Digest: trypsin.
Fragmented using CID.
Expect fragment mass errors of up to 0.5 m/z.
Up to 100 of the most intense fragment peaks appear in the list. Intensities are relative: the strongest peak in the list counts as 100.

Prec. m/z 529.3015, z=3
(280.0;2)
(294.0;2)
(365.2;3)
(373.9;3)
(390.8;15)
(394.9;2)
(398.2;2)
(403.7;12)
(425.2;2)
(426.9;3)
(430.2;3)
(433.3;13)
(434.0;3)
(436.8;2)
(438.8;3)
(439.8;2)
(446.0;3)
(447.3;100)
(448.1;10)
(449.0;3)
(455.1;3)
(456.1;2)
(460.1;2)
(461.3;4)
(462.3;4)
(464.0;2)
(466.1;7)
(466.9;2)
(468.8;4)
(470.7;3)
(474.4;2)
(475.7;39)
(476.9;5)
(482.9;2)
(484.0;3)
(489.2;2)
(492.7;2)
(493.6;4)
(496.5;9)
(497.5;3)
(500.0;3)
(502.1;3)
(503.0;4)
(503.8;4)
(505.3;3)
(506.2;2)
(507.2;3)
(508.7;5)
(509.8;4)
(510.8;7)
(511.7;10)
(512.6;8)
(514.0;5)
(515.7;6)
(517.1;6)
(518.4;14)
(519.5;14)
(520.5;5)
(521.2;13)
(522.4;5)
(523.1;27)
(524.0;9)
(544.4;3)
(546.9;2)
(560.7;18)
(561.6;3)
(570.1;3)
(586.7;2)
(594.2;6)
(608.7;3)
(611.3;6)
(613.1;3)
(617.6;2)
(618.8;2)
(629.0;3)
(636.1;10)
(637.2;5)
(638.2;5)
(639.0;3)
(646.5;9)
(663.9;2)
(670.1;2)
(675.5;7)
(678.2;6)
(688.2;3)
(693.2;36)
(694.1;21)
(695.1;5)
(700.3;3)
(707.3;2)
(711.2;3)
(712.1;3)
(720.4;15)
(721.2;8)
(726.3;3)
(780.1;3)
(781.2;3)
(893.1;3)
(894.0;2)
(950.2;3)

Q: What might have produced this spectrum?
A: FHLPVWLGIGTAFK (prob. 0.99)

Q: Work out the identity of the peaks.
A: 294.0 y2 +FK, 466.1 y4 +TA, 523.1 y5 +G, 636.1 y6 +I, 693.2 y7 +G, 403.7 y8^2 +L, 496.5 y9^2 +W, 594.2 b5, 390.8 b6^2 +W, 447.3 b7^2 +L, 475.7 b8^2 +G, 560.7 b10^2 +IG, 646.5 b12^2 +TA, 720.4 b13^2 +F, 466.9 y4 iso1, 524.0 y5 iso1, 637.2 y6 iso1, 694.1 y7 iso1

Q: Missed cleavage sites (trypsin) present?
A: None present.